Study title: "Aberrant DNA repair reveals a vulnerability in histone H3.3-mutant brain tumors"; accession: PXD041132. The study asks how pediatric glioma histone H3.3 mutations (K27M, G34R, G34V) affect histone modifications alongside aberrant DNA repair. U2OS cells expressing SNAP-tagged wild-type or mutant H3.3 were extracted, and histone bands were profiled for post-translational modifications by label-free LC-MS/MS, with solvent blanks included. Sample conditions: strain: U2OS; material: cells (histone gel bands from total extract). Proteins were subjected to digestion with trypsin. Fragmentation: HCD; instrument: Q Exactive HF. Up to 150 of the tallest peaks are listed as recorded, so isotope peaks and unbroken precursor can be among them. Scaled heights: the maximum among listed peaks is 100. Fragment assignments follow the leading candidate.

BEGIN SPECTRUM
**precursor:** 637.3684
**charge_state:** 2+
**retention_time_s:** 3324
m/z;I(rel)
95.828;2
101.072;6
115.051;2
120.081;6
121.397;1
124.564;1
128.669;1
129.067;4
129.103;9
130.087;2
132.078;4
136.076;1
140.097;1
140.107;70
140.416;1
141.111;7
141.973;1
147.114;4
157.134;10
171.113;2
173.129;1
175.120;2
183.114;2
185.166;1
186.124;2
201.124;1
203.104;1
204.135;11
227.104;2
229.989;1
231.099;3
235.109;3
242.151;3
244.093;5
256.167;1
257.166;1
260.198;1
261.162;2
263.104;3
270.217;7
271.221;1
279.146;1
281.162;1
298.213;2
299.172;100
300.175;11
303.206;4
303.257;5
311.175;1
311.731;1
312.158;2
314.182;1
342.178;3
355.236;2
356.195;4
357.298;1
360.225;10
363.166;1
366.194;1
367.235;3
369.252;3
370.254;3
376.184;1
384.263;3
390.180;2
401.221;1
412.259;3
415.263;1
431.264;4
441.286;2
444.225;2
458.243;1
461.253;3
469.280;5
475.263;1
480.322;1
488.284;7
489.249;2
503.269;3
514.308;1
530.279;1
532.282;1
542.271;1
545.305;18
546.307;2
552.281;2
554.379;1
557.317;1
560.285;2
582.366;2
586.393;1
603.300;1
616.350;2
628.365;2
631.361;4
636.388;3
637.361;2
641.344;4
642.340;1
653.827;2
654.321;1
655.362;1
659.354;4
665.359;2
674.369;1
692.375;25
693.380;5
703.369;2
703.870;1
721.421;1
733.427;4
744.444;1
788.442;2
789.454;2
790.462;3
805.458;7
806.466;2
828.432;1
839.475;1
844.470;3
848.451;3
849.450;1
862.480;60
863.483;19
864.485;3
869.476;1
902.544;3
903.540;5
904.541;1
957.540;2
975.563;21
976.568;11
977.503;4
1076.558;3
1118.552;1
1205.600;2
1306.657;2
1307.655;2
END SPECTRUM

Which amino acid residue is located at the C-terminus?
K (lysine).

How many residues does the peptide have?
A total of 14 residues.

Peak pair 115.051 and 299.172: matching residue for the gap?
Spacing 184.121 -> lysine (K) with propionylation, residue mass 184.121.

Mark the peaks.
b(3)+ 299.172
y(10)+ 862.480
y(8)+ 692.375
y(11)+ 975.563
y(10)+ isotope 863.483
y(7)+ 545.305
y(2)+ 204.135
b(3)+ isotope 300.175
y(11)+ isotope 976.568
y(4)+ 360.225
y(1)-H2O+ 129.103
y(9)+ 805.458
internal K[Propionyl]I-CO 270.217
y(6)+ 488.284
immonium F 120.081
internal GA-CO 101.072
y(8)+ isotope 693.380
b(5)+ 469.280
y(5)+ 431.264
y(3)+ 303.206
internal GA 129.067
y(1)+ 147.114
y(10)+ 2nd isotope 864.485
b(4)+ 412.259
a(4)+ 384.263
internal GK[Propionyl] 242.151
b(2)+ 115.051
p-H2O++ 628.365
y(9)+ isotope 806.466
y(2)-H2O+ 186.124
a(5)+ 441.286
b(6)+ 582.366
y(7)+ isotope 546.307
internal LF 261.162
y(9)-NH3+ 788.442
y(1)-NH3+ 130.087
internal K[Propionyl]I 298.213
internal GK[Propionyl]I 355.236
internal IG 171.113
internal K[Propionyl]I-CO isotope 271.221
b(3)-H2O+ 281.162

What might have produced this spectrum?
GGK[Propionyl]IGLFGGAGVGK [probable, 90%]

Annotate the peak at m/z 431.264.
The ion at m/z 431.264 is y(5)+, corresponding to the last 5 residues (AGVGK), charge 1+.

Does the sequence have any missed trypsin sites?
None.

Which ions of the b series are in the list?
b2, b3, b4, b5 and b6.

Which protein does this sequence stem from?
ATP synthase F(1) complex subunit beta, mitochondrial (ATP5F1B, P06576), residues 199 to 212.